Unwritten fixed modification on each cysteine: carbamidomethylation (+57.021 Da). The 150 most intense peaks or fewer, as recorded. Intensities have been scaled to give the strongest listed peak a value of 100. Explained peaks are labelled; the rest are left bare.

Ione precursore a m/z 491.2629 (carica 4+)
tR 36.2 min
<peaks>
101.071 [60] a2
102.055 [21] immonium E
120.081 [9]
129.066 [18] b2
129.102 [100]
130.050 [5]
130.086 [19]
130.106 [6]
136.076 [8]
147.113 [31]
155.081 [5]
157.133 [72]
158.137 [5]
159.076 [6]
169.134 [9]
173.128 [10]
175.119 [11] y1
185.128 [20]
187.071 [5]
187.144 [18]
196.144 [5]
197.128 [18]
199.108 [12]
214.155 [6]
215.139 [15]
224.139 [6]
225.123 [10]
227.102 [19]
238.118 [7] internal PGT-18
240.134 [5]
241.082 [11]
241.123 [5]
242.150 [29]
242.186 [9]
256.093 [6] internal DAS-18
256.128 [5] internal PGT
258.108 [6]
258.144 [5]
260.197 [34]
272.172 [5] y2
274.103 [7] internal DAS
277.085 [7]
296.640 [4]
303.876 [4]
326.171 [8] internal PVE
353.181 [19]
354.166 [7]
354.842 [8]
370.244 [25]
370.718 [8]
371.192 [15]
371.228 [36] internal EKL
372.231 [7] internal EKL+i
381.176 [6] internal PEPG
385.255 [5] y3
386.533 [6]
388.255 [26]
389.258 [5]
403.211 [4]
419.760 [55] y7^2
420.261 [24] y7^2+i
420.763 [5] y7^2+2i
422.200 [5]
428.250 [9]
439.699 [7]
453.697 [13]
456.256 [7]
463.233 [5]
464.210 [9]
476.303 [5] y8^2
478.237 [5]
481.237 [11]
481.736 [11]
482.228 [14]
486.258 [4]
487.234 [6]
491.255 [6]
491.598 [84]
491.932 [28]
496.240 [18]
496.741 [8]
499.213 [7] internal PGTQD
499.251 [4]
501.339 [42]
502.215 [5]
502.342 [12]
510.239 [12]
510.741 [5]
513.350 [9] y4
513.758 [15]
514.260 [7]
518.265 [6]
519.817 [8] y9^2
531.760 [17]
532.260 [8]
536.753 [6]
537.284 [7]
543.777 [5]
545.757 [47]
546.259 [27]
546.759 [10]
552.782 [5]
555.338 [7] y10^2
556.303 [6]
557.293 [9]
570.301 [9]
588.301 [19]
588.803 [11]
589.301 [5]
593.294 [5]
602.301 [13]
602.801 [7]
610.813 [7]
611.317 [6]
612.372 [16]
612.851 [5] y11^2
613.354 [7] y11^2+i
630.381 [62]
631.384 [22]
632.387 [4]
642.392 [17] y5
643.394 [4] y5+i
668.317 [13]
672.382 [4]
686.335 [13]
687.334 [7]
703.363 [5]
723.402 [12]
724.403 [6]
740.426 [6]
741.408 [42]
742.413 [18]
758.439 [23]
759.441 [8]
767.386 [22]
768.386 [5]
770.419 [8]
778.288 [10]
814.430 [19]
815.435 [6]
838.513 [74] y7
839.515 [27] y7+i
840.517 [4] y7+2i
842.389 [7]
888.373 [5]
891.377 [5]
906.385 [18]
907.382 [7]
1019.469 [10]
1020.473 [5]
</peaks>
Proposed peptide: GAPEPGTQDASIPVEKLPR
Assignment confidence: firm, 99%
Lower-ranked matches: none
Calculated monoisotopic mass: 1961.0218 Da
Cleavages seen: 11 of 18
From protein: NAD-dependent protein deacylase sirtuin-5, mitochondrial (SIRT5, Q9NXA8)
Measured neutral mass: 1961.022 Da
Looks chimeric with: ALKDEEKM(+15.99)ELQEIQLK [z=4] - 147.11 = y1; 185.13 = b2; 260.20 = y2; 388.26 = y3; 428.25 = b4; 501.34 = y4; 557.29 = b5; 630.38 = y5; 686.34 = b6; 758.44 = y6; 814.43 = b7

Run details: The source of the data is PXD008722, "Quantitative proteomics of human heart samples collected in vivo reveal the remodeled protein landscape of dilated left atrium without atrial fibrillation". The sample material stems from Homo sapiens. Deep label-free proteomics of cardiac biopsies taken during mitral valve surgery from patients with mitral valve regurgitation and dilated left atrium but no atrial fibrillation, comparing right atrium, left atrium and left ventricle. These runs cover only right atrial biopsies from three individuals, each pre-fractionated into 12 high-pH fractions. Conditions of this sample: material: right atrium biopsy; clinical group: mitral valve regurgitation; fraction: 1. The sample was digested using trypsin. MS2 spectra: HCD, acquired on Q Exactive.